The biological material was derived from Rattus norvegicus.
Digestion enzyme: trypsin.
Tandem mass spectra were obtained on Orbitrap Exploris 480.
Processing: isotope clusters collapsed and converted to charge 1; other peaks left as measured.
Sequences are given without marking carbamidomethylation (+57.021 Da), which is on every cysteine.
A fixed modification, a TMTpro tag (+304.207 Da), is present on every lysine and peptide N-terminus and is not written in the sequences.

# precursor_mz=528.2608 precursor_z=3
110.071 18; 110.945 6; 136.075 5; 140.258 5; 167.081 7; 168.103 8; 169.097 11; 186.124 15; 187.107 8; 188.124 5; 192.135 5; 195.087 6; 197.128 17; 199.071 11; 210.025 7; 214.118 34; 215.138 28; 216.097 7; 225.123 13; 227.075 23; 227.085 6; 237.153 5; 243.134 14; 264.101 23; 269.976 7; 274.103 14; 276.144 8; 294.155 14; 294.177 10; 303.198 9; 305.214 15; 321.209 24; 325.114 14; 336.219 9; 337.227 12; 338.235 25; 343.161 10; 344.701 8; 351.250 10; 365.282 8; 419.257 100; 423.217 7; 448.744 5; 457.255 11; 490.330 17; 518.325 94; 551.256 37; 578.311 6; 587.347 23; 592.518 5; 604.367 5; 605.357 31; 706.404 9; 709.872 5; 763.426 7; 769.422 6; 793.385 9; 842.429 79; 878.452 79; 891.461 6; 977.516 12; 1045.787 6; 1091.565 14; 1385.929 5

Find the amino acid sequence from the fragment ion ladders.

Charge 3+ and m/z 528.2608 put the neutral mass of the precursor at 1581.761 Da.

b series | from N-terminus | start H+ (1.007):
b1 419.257: +418.250 = N with the terminal +304.21
b2 518.325: +99.068 = V
b3 605.357: +87.032 = S
b4 706.404: +101.047 = T
b5 763.426: +57.022 = G
b6 878.452: +115.026 = D
b7 977.516: +99.064 = V
b8 1091.565: +114.049 = N
Last b ion to whole peptide (MH+, less water): 473.19 = a gap (residues unknown)

So far the sequence reads NVSTGDVN{473.19}, with masses in place of the unread parts.

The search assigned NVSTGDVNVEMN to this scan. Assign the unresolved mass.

473.19 Da is VEMN, whose residues add up to 473.194.
Its calculated mass is 1581.763 Da, and the precursor gives 1581.761.

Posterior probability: 99%
Marked peaks: y2 264.10, int TGD 274.10, cleaved tag 305.21, int NVE 343.16, b1 419.26, a2 490.33, b2 518.33, b3-H2O 587.35, b3 605.36, b4 706.40, b5 763.43, b6 878.45, b7 977.52, b8 1091.57